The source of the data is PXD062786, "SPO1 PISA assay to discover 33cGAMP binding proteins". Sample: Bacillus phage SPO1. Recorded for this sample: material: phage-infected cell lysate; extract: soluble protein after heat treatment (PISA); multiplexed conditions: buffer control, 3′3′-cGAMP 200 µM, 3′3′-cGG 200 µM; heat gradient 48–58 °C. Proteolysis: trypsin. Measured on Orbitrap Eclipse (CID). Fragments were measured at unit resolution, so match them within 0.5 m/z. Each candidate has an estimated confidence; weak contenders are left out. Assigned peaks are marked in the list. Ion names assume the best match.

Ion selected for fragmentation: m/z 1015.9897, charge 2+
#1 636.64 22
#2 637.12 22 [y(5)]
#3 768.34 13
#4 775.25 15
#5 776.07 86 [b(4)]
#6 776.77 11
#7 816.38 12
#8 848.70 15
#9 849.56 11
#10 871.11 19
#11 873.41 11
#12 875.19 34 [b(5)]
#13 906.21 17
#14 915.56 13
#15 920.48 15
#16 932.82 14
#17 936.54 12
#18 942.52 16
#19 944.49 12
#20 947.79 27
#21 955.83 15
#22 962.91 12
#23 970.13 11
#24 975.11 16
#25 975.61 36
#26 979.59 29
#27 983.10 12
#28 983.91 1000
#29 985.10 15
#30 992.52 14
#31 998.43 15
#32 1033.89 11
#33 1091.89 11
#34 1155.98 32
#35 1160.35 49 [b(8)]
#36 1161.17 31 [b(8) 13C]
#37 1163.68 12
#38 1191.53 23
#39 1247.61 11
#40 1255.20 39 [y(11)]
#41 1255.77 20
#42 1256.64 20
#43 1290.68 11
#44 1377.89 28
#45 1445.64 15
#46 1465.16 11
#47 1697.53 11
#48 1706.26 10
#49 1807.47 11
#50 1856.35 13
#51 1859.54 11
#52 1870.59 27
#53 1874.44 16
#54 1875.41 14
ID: [TMTpro]-ENIDVSVVSM[Oxidation]PSM[Dioxidation]DR, very low, 35%
Measured neutral mass: 2029.965 Da